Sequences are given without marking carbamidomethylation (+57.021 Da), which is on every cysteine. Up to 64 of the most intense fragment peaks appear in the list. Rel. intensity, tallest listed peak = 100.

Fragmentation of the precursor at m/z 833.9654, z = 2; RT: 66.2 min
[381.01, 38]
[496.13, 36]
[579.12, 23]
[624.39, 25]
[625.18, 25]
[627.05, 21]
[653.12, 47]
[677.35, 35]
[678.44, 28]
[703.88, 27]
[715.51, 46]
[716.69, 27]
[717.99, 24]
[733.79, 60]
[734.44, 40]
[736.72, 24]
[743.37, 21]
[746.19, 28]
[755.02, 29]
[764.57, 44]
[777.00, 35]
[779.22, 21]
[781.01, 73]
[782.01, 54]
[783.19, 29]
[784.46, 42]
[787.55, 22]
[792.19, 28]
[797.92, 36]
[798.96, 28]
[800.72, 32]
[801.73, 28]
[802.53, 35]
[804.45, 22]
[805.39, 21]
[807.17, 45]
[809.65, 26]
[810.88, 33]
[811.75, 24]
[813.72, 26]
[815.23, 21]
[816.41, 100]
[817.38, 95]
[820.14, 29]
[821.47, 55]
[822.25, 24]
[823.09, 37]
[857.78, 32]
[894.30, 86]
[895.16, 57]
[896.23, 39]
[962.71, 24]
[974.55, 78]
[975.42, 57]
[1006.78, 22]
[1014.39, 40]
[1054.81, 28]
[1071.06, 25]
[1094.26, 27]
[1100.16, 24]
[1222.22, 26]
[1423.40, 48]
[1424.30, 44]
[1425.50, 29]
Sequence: TVIMQSIISDVVHPK - 0.99
PTMs: none
Elemental formula: C74H127N19O22S
Monoisotopic mass: 1665.9124 Da
Precursor mass error: +2.3 ppm
Share of listed intensity explained: 22%
Bonds covered: 9 of 14
Neutral mass: 1665.916 Da
Fragment ions: 381.01 y3, 579.12 y5, 677.35 y12++, 733.79 y13++, 781.01 y7, 894.30 y8, 895.16 y8 isotope, 1094.26 y10, 1222.22 y11, 1423.40 b13, 1424.30 b13 isotope

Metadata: Digested with trypsin. Spectra were acquired by CID fragmentation. Expect fragment mass errors of up to 0.5 m/z.